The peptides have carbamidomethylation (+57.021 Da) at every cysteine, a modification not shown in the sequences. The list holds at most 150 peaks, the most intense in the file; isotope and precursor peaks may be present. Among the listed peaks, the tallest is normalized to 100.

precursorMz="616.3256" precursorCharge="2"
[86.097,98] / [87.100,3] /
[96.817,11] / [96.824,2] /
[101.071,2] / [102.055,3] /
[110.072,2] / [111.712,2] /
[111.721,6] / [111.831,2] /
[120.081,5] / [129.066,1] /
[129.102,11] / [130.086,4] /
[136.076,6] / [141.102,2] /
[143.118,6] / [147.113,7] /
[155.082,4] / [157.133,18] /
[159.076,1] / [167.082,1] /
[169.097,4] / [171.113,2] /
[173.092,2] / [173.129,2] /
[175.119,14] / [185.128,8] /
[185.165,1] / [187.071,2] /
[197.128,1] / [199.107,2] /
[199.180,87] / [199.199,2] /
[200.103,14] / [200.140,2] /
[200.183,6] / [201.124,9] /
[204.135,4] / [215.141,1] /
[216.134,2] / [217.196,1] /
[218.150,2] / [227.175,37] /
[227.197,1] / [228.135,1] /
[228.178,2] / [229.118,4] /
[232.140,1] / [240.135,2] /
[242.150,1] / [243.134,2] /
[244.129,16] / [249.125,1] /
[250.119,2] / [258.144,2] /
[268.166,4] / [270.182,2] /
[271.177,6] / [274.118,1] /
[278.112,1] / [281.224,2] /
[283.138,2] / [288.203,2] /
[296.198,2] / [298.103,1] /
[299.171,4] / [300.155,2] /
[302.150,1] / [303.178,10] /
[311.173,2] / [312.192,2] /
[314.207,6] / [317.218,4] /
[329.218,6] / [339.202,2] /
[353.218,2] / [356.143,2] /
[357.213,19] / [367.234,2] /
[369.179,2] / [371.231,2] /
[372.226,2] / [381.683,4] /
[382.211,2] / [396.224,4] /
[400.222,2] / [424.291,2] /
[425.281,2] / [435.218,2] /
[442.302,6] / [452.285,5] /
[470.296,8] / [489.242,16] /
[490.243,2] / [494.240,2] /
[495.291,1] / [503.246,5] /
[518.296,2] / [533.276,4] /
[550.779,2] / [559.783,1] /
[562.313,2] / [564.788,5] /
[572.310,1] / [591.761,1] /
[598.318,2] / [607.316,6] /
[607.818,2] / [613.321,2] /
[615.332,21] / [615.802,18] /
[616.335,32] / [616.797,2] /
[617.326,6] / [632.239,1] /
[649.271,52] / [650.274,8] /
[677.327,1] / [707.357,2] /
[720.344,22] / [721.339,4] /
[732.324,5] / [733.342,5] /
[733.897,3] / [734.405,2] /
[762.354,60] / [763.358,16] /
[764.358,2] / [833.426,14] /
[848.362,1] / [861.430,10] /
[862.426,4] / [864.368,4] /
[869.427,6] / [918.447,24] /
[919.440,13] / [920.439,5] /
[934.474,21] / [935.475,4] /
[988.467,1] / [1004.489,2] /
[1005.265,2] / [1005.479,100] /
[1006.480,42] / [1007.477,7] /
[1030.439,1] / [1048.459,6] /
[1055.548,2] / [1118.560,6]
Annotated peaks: 175.119 y1 +R | 303.178 y2 +Q | 489.242 y4 +GE | 649.271 y5 +C | 762.354 y6 +I | 381.683 y6 2+ | 861.430 y7 +V | 918.447 y8 +G | 1005.479 y9 +S | 503.246 y9 2+ | 1118.560 y10 +L | 559.783 y10 2+ | 227.175 b2 +LL | 314.207 b3 +S | 371.231 b4 +G | 470.296 b5 +V | 632.239 y5-NH3 | 988.467 y9-NH3 | 494.240 y9-H2O 2+ | 550.779 y10-H2O 2+ | 296.198 b3-H2O | 353.218 b4-H2O | 452.285 b5-H2O | 199.180 a2 | 442.302 a5 | 607.316 precursor-H2O 2+ | 159.076 internal GE-CO | 173.129 internal LS-CO | 187.071 internal GE | 201.124 internal LS | 240.135 internal LSG-H2O | 244.129 internal SGV | 258.144 internal LSG | 270.182 internal GVI | 357.213 internal LSGV | 86.097 imm. L/I | 101.071 imm. Q | 102.055 imm. E | 87.100 imm. L/I M+1 | 228.178 b2 M+1 | 490.243 y4 M+1 | 607.818 precursor-H2O 2+ M+1 | 650.274 y5 M+1 | 763.358 y6 M+1 | 764.358 y6 M+2 | 862.426 y7 M+1 | 1006.480 y9 M+1 | 1007.477 y9 M+2
Candidates, best first:
1. LLSGVICGEQR (prob. 0.99)
Molecular formula: C51H90N16O17S | Theoretical neutral mass: 1230.6391 Da | Error: -2.0 ppm | Bonds covered: 9 of 10 | Precursor neutral mass: 1230.637 Da
Probable second peptide in the scan: AGAVTIATNMAGR (2+), giving 129.066 b2 | 200.103 b3 | 232.140 y2 | 299.171 b4 | 400.222 b5 | 720.344 y7 | 833.426 y8 | 934.474 y9

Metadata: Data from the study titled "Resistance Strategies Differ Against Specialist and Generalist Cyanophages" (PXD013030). The sample: organism: Synechococcus; treatment: uninfected. Proteins were proteolysed with trypsin. Fragmentation: HCD; instrument: Q Exactive.